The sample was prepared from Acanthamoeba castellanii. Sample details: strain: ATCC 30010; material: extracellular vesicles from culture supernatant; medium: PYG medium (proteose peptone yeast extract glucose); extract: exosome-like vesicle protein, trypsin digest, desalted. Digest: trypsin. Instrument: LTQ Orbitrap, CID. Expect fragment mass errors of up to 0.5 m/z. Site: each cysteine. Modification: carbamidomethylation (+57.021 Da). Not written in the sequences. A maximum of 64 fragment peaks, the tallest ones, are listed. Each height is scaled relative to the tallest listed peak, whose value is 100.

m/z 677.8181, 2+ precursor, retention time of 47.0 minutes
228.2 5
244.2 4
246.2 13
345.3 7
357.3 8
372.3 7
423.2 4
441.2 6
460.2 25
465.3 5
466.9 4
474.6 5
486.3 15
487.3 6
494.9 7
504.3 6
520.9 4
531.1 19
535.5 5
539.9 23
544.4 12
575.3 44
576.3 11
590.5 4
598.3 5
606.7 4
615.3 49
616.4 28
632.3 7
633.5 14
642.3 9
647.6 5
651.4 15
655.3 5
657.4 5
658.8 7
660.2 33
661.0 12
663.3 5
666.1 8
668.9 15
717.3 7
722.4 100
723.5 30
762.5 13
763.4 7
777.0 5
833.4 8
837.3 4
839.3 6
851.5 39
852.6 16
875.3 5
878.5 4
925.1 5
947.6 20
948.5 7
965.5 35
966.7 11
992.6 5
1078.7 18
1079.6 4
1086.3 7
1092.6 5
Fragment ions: y2 = 246.2, y3 = 345.3, y4 = 460.2, y5 = 575.3, y6 = 722.4, y7 = 851.5, y8 = 965.5, y9 = 1078.7, y9²⁺ = 539.9, b4 = 504.3, y2-H2O = 228.2, y7-H2O = 833.4, b3-H2O = 372.3, b4-H2O = 486.3, b5-H2O = 615.3, b6-H2O = 762.5, b7-NH3 = 878.5, b8-H2O = 992.6, b9-NH3 = 1092.6, precursor-H2O²⁺ = 668.9, y5 13C = 576.3, y6 13C = 723.5, y7 13C = 852.6, y8 13C = 966.7, y9 13C = 1079.6
Proposed peptides: {"EFLNEFDDVAR": "near certain"}
Chemical formula: C60H87N15O21; Theoretical neutral mass: 1353.6201 Da; Mass error: +1.1 ppm; Bond coverage: 8 of 10; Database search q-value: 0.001; Source protein: Inosineuridine preferring nucleoside hydrolase family protein (ACA1_101060, L8GG65); Location: 235-245; Protein's organism: Acanthamoeba castellanii; Precursor neutral mass: 1353.622 Da; Peptide ends: one end was not made by the enzyme